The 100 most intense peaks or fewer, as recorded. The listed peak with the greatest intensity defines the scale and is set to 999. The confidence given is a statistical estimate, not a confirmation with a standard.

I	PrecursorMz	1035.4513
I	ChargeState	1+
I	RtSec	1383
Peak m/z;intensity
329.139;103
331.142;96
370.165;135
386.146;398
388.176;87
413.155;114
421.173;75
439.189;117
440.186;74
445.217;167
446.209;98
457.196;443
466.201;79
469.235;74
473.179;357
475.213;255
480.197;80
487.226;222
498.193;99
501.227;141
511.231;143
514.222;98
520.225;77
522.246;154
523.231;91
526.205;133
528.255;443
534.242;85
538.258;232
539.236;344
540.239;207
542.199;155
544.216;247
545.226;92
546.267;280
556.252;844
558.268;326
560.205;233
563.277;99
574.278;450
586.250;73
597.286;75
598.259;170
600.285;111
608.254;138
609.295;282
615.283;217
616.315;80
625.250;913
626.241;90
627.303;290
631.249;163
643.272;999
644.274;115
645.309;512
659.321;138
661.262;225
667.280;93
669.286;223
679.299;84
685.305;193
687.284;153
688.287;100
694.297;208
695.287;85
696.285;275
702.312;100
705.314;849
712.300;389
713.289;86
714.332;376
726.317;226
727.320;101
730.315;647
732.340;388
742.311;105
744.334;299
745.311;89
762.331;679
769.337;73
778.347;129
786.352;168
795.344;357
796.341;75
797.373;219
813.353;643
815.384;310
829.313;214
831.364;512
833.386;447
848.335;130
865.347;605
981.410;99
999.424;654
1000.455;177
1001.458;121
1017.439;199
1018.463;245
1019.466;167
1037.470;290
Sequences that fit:
1) AVCGPQSSTW (almost certain)
Modifications: none
Elemental formula: C44H66N12O15S
Monoisotopic mass: 1034.4491 Da
Mass error: -4.9 ppm
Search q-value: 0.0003
Source protein: Epithelial-stromal interaction protein 1 (EPSTI1, Q96J88)
Protein positions: 210-219
Species: Homo sapiens
Measured neutral mass: 1034.444 Da
Stretches of unproven order: A1-V2
Marked peaks:
- 331.14: b4
- 370.17: int GPQS
- 386.15: int CGPQ
- 480.20: y4
- 501.23: int PQSST
- 528.26: a6
- 539.24: b6-NH3
- 540.24: b6-NH3 isotope
- 556.25: b6
- 608.25: y5
- 615.28: a7
- 643.27: b7
- 644.27: b7 isotope
- 702.31: a8
- 705.31: y6
- 712.30: b8-H2O
- 713.29: b8-NH3
- 730.32: b8
- 744.33: y7-H2O
- 745.31: y7-NH3
- 762.33: y7
- 813.35: b9-H2O
- 831.36: b9
- 848.34: y8-NH3
- 865.35: y8
- 1017.44: precursor-H2O

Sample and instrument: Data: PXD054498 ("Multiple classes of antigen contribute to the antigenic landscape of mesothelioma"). Source species: Homo sapiens. Sample conditions: material: pleural effusion cells; clinical group: epithelioid malignant pleural mesothelioma; extract: HLA class I peptides (W6/32 immunoprecipitation). Prep note: protease digestion skipped. The mass spectrometer was Bruker Daltonics timsTOF series.